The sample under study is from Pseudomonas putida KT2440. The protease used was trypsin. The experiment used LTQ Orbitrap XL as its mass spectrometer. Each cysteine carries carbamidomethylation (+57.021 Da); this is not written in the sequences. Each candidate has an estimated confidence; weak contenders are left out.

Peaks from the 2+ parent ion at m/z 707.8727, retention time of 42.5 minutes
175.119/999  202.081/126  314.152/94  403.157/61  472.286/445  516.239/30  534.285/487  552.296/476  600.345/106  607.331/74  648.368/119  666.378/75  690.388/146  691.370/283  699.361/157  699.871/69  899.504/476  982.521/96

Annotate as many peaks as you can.
ion	m/z
y1 +R	175.119
y4 +PSL	472.286
y5 +Q	600.345
y8 +GNK	899.504
y11^2 +SNI	607.331
b2 +SN	202.081
b4 +SN	403.157
b5 +I	516.239
prec-NH3^2	699.361

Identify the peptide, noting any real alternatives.
SNSNIGNKQPSLR
Conf.: confident

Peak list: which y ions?
y1, y4, y5, y8 and y11.

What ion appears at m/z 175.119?
m/z 175.119 corresponds to y1, i.e. the last residue (R), charge 1+.

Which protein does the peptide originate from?
gamma-glutamyl-gamma-aminobutyrate hydrolase (PP_3598, Q88GW9), residues 2 to 14.